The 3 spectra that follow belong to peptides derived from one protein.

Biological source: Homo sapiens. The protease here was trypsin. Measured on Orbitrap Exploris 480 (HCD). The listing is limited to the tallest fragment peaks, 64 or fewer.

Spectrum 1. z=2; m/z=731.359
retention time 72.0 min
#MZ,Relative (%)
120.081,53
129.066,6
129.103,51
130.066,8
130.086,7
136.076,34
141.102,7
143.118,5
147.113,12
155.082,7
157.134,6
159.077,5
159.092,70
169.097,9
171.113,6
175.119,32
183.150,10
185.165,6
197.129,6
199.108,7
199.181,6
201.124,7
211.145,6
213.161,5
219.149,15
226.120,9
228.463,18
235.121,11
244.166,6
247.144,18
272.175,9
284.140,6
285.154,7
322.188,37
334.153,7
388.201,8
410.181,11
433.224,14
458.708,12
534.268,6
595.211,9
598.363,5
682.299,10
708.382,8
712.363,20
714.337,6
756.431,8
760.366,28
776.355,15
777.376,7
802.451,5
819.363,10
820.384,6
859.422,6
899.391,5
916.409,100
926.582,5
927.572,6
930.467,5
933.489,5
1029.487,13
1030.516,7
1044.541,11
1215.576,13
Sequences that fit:
* VFWLPHNMDFR (confidence 99%)
Interpreted peaks: 175.119 (y1+), 322.188 (y2+), 682.299 (y5+), 819.363 (y6+), 410.181 (y6++), 916.409 (y7+), 458.708 (y7++), 1029.487 (y8+), 1215.576 (y9+), 247.144 (b2+), 433.224 (b3+), 899.391 (y7-NH3+), 219.149 (a2+), 183.150 (int(LP-CO)), 211.145 (int(LP)), 235.121 (int(PH)), 334.153 (int(FW)), 120.081 (F immonium), 159.092 (W immonium)

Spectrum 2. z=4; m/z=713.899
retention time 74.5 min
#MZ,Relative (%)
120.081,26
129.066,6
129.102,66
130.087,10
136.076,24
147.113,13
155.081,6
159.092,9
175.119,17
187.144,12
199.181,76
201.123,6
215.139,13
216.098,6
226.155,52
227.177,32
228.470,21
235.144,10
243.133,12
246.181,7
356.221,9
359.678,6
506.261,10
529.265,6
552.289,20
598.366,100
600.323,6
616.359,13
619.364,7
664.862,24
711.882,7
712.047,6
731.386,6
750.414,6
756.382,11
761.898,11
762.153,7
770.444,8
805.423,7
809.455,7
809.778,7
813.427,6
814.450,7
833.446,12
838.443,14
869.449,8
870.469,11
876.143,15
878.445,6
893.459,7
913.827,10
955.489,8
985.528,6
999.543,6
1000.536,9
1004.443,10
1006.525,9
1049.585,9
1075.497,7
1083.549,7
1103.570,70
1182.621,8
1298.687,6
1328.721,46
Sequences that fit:
* ILEASQLKETLQAVPKPGAFDLEQVK (confidence 99%)
Interpreted peaks: 147.113 (y1+), 246.181 (y2+), 616.359 (y5+), 731.386 (y6+), 878.445 (y7+), 1006.525 (y9+), 1103.570 (y10+), 552.289 (y10++), 1328.721 (y12+), 664.862 (y12++), 985.528 (y18++), 1049.585 (y19++), 809.455 (y22+++), 876.143 (y24+++), 913.827 (y25+++), 227.177 (b2+), 356.221 (b3+), 129.102 (y1-H2O+), 130.087 (y1-NH3+), 598.366 (y5-H2O+), 805.423 (y15-NH3++), 199.181 (a2+), 129.066 (int(GA)), 155.081 (int(PG)), 187.144 (int(TL-CO)), 215.139 (int(TL)), 216.098 (int(SQ)), 226.155 (int(PK)), 243.133 (int(LE)), 120.081 (F immonium)

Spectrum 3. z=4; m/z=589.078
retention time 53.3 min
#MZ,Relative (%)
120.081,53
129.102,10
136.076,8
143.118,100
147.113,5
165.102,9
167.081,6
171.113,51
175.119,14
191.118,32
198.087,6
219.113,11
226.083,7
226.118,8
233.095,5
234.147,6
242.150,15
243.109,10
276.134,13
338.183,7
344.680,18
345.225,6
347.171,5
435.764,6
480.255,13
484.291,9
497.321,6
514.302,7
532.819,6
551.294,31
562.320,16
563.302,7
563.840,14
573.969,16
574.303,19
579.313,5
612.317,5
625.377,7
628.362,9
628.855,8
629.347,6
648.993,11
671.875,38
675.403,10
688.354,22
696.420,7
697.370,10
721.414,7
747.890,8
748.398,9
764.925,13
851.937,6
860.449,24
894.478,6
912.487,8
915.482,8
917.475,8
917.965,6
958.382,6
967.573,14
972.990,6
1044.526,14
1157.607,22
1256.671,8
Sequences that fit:
* VRQLQAESVSEVVVNRVDVAR (confidence 99%)
Interpreted peaks: 175.119 (y1+), 345.225 (y3+), 514.302 (y9++), 563.840 (y10++), 628.362 (y11++), 671.875 (y12++), 721.414 (y13++), 764.925 (y14++), 497.321 (b4+), 625.377 (b5+), 696.420 (b6+), 912.487 (b8+), 120.081 (b2-NH3++), 894.478 (b8-H2O+)
Probably co-isolated: AVAFQNPQTHVIENLHAAAYR (4+), giving 171.113 (b2+), 242.150 (b3+), 338.183 (y2+), 480.255 (y4+), 551.294 (y5+), 688.354 (y6+), 915.482 (y8+), 1044.526 (y9+), 1157.607 (y10+), 1256.671 (y11+)

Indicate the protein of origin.
DNA-directed RNA polymerase, mitochondrial (POLRMT, O00411).

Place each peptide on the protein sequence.
VRQLQAESVSEVVVNRVDVAR (70-90), VFWLPHNMDFR (793-803), ILEASQLKETLQAVPKPGAFDLEQVK (1198-1223).

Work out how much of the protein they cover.
5% of the protein: 58 of 1230 residues.